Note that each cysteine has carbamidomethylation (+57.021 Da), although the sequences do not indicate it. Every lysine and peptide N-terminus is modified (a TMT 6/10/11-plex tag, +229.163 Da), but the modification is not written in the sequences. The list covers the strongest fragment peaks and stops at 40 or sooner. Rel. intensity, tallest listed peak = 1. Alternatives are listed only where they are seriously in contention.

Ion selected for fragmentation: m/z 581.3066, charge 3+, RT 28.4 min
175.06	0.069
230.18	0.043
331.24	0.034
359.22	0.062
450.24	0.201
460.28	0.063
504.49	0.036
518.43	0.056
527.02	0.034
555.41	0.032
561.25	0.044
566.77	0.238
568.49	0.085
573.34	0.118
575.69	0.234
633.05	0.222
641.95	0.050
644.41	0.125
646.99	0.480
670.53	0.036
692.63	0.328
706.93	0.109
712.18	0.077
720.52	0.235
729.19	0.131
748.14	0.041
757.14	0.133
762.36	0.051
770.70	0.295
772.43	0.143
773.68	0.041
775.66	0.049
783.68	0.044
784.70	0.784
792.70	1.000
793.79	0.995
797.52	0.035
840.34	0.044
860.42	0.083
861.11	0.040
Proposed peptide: ETLAQLQQEFQR plus a sodium ion in place of a proton (+21.982 Da), site not determined
Confidence: 90%
Protein match: Prefoldin subunit 6 (PFDN6, O15212)
Position in protein: 106-117
Organism: Homo sapiens
Assignments: y1+ at 175.06, y3+ at 450.24, y5+ at 729.19, y10++ at 641.95, y11++ at 692.63, b1+ at 359.22, b2+ at 460.28, b3+ at 573.34, b4+ at 644.41, b5+ at 772.43, b9++ at 646.99, b10++ at 720.52, b11++ at 784.70, y6-NH3+ at 840.34, y10-H2O++ at 633.05, b3-H2O+ at 555.41, a1+ at 331.24, parent-H2O+++ at 575.69

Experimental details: Source species: Homo sapiens. Lysates reduced (TCEP), alkylated (iodoacetamide), SP3 on-bead Lys-C/trypsin digestion, TMT labelling, pooling, high-pH reversed-phase fractionation into 24 fractions; LC-MS/MS with FAIMS on Orbitrap Fusion. Conditions of this sample: material: cell line lysate. Protein cleavage by trypsin. Tandem mass spectra were obtained on Orbitrap Fusion by means of CID fragmentation. Fragment masses are of low resolution, good to about 0.5 m/z.